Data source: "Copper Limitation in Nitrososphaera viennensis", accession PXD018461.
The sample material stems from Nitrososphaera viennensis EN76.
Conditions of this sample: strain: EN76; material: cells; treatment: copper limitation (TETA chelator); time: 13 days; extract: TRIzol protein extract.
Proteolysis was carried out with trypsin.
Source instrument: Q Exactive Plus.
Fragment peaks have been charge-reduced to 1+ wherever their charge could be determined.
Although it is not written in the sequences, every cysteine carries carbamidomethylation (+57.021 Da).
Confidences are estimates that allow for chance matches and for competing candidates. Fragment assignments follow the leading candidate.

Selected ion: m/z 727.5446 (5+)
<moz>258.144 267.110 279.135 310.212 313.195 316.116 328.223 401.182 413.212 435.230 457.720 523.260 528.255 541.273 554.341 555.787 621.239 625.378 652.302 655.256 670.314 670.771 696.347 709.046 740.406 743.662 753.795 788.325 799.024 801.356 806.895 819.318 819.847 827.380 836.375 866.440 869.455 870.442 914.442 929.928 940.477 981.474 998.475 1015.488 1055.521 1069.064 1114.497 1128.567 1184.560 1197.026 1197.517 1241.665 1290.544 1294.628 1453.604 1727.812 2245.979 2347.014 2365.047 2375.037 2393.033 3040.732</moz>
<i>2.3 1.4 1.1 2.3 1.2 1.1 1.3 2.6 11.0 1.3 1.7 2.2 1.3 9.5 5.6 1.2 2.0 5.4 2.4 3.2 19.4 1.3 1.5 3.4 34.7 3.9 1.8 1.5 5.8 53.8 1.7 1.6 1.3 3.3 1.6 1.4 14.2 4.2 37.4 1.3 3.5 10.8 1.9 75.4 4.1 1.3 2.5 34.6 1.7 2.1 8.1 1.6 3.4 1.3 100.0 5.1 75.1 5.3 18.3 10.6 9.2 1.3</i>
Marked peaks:
  413.212 y3 +HEK
  541.273 y4 +Q
  670.314 y5 +E
  801.356 y6 +M
  401.182 y6^2
  914.442 y7 +L
  457.720 y7^2
  1015.488 y8 +T
  1128.567 y9 +I
  1241.665 y10 +L
  554.341 b5
  625.378 b6 +A
  313.195 b6^2
  740.406 b7 +D
  869.455 b8 +E
  435.230 b8^2
  940.477 b9 +A
  1055.521 b10 +D
  528.255 b10^2
  1184.560 b11 +E
  806.895 b14^2 +KYH
  1727.812 b15 +D
  929.928 b16^2 +M
  2245.979 b20
  2393.033 b21 +F
  1197.026 b21^2
  258.144 y2-18
  523.260 y4-18
  652.302 y5-18
  998.475 y8-17
  555.787 y9-18^2
  1294.628 b12-18
  1114.497 b20-18^2
  2375.037 b21-18
  2365.047 a21
  267.110 internal HE
  310.212 internal LIT-18
  316.116 internal ADE
  328.223 internal LIT
What it could be:
1. ILRGNADEADEKYHDMGTNDFLITLMEQHEK (prob. 99%)
Modifications: none | Elemental formula: C155H241N43O54S2 | Monoisotopic mass: 3632.6875 Da | Precursor mass error: -0.3 ppm | Bond coverage: 19 of 30 | Protein: Ferritin, Dps family protein (dps4, A0A060HPT9) | Position in protein: 132-162 | Neutral mass: 3632.687 Da